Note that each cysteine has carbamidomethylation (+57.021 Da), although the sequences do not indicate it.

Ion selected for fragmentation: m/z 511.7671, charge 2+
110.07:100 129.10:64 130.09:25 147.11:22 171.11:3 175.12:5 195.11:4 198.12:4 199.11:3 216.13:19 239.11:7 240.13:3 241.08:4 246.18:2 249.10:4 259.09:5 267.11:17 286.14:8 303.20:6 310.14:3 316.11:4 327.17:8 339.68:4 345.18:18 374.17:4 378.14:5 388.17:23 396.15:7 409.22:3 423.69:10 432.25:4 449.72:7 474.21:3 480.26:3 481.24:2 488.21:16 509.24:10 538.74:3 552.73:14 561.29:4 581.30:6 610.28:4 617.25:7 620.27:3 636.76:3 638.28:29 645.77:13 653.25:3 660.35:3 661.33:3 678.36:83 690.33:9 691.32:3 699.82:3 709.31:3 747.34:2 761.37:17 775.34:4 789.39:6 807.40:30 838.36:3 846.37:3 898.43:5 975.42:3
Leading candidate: SKEPTASFR (secure)
PTMs: none | Chemical formula: C44H71N13O15 | Error: +0.4 ppm | Intensity explained: 28% | Cleavage: one end was not made by the enzyme | Residues whose order the peaks leave open: S1-K2, S7-F8
Peak annotations: 678.36 = y6, 807.40 = y7, 216.13 = b2, 345.18 = b3, 327.17 = b3-H2O, 789.39 = y7-H2O, 581.30 = y5, 175.12 = y1, 198.12 = b2-H2O, 339.68 = y6++, 480.26 = y4, 409.22 = y3, 660.35 = y6-H2O, 661.33 = y6-NH3, 199.11 = b2-NH3

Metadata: Protein cleavage by trypsin. Acquired on Orbitrap Exploris 480 with HCD.